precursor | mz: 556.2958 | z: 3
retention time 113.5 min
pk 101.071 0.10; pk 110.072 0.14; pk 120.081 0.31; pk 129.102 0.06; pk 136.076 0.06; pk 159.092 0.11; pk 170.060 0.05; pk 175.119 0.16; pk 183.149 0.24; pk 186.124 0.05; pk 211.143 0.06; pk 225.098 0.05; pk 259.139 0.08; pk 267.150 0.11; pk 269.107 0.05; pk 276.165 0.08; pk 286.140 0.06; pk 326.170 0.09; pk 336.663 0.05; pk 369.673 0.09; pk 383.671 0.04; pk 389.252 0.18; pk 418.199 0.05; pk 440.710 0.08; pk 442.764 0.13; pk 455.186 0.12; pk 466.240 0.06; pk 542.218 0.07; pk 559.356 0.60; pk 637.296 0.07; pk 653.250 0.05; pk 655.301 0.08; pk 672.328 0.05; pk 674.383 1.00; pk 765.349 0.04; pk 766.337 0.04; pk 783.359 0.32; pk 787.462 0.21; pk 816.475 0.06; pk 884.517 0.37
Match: WMHSLQPLDGLITR
Chance of being right: 99%
PTMs: none; Formula: C75H119N21O20S; Mass error: -0.3 ppm; Bonds covered: 10 of 13; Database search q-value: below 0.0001; Organism: Mus musculus; Neutral mass: 1665.866 Da; Residues the ladder does not order: W1-H3, G10-L11
Fragment ions: {"y1": 175.12, "y2": 276.17, "y3": 389.25, "y5": 559.36, "y6": 674.38, "y7": 787.46, "y8": 884.52, "y8²⁺": 442.76, "b3": 455.19, "b4": 542.22, "b5": 655.30, "b6": 783.36, "b7²⁺": 440.71, "y2-NH3": 259.14, "y3-H2O²⁺": 186.12, "b5-H2O": 637.30, "b6-H2O": 765.35, "b6-NH3": 766.34, "b6-NH3²⁺": 383.67, "int. PL-CO": 183.15, "int. PL": 211.14, "int. HS": 225.10, "int. MH": 269.11, "int. LDG": 286.14, "int. PLD": 326.17, "int. HSLQ": 466.24, "immonium Q": 101.07, "immonium H": 110.07, "immonium W": 159.09}

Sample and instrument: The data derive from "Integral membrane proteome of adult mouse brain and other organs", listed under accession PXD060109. The biological source of the sample is Mus musculus. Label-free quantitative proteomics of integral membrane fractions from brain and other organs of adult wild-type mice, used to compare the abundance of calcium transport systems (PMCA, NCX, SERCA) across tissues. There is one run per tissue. Recorded for this sample: genotype: wild type; material: kidney; extract: integral membrane fraction (carbonate-extracted); time: adult. The proteins were cleaved with trypsin.